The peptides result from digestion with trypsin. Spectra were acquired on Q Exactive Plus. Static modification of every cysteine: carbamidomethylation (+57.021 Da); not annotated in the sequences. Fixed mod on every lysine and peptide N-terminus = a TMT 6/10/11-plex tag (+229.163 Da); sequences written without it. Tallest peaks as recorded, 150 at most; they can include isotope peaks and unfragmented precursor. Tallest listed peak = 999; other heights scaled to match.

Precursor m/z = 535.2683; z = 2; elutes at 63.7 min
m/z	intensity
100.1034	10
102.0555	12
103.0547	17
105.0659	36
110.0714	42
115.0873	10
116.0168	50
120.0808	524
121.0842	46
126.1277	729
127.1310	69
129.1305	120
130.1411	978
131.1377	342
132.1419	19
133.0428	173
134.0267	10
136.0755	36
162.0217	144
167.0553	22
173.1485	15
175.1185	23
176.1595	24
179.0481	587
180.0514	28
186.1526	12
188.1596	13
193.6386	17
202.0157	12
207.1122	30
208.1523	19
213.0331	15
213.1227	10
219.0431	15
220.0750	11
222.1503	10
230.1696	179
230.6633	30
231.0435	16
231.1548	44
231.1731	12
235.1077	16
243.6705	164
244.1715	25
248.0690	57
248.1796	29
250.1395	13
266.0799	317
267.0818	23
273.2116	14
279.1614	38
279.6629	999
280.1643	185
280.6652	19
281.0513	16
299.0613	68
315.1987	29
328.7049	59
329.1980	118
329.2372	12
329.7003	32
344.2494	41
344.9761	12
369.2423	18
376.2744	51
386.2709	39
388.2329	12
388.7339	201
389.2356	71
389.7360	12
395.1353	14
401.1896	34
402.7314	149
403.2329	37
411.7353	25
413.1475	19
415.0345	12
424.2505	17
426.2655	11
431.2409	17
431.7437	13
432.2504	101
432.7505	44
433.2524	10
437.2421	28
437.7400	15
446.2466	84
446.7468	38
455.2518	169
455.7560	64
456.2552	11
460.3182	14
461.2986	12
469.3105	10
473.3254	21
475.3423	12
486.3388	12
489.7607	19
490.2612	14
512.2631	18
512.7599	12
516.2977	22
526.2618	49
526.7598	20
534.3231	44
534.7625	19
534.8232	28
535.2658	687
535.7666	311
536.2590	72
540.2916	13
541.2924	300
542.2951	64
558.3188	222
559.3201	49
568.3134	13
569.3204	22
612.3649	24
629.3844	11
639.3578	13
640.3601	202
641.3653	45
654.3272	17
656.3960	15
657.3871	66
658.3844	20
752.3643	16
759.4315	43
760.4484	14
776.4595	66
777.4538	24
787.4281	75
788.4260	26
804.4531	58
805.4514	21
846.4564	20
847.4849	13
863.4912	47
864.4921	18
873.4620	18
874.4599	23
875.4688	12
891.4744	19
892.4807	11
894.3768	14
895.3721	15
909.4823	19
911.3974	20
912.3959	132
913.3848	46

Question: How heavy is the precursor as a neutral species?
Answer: The neutral mass is 1068.522 Da, from (m/z − 1.00728) × 2.

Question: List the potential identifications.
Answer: RGDVFSC, 0.95

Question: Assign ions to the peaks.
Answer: 179.0481 = y1, 266.0799 = y2, 413.1475 = y3, 386.2709 = b1, 558.3188 = b3, 657.3871 = b4, 329.1980 = b4 2+, 804.4531 = b5, 402.7314 = b5 2+, 446.2466 = b6 2+, 248.0690 = y2-H2O, 395.1353 = y3-H2O, 426.2655 = b2-NH3, 541.2924 = b3-NH3, 640.3601 = b4-NH3, 787.4281 = b5-NH3, 874.4599 = b6-NH3, 437.2421 = b6-H2O 2+, 776.4595 = a5, 526.2618 = parent-H2O 2+, 535.2658 = parent 2+, 207.1122 = internal FS-CO, 235.1077 = internal FS, 120.0808 = imm F, 133.0428 = imm C(cam), 230.1696 = whole tag, 126.1277 = reporter ion, 127.1310 = reporter ion, 129.1305 = reporter ion, 130.1411 = reporter ion, 131.1377 = reporter ion, 121.0842 = imm F iso1, 132.1419 = reporter ion iso1, 180.0514 = y1 iso1, 267.0818 = y2 iso1, 329.7003 = b4 2+ iso1, 403.2329 = b5 2+ iso1, 437.7400 = b6-H2O 2+ iso1, 446.7468 = b6 2+ iso1, 526.7598 = parent-H2O 2+ iso1, 535.7666 = parent 2+ iso1, 542.2951 = b3-NH3 iso1, 559.3201 = b3 iso1, 641.3653 = b4-NH3 iso1, 658.3844 = b4 iso1, 788.4260 = b5-NH3 iso1, 805.4514 = b5 iso1, 875.4688 = b6-NH3 iso1

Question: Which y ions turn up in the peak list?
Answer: y1, y2 and y3.

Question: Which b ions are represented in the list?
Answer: b1, b3, b4, b5 and b6.

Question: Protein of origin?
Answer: Ig-like domain-containing protein (A0A9L0SDG9), residues 339 to 345; number of other genes with the same peptide: 8.